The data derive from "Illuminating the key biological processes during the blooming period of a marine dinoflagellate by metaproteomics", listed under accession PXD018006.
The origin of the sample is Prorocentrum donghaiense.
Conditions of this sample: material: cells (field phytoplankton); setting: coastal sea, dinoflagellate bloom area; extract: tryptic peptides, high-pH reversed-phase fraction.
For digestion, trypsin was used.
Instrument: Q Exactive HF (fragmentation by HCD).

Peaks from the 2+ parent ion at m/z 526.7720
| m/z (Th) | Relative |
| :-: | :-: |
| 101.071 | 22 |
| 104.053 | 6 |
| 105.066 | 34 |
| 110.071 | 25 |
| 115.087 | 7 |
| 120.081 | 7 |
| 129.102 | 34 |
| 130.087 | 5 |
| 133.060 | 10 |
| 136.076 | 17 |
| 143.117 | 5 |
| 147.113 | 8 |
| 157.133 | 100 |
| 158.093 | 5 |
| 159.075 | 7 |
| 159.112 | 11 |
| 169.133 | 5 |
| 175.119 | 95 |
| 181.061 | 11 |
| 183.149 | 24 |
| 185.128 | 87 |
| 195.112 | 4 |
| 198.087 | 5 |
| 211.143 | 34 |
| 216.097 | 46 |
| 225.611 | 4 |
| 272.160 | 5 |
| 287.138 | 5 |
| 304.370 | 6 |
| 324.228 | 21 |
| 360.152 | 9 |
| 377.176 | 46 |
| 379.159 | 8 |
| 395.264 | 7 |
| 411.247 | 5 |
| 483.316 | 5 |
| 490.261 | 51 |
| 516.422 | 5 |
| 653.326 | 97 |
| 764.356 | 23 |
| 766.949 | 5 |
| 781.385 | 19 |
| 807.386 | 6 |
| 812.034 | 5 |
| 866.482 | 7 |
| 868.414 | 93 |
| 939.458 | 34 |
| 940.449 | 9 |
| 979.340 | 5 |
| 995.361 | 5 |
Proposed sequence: LASQYISDR, firm, 99%
Modified residues: none
Elemental formula: C45H73N13O16
Calculated monoisotopic mass: 1051.5298 Da
Error: -0.4 ppm
Explained intensity: 70%
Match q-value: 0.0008
Source protein: Clp R domain-containing protein (PCOR1329_LOCUS84172, A0ABN9YAV7)
Observed mass: 1051.529 Da
Peak labels: 101.071 is immonium Q, 136.076 is immonium Y, 157.133 is a2, 158.093 is y1-NH3, 159.075 is int(AS), 175.119 is y1, 185.128 is b2, 198.087 is int(SQ-H2O), 216.097 is int(SQ), 272.160 is b3, 360.152 is y3-NH3, 377.176 is y3, 379.159 is int(SQY), 490.261 is y4, 653.326 is y5, 764.356 is y6-NH3, 781.385 is y6, 868.414 is y7, 939.458 is y8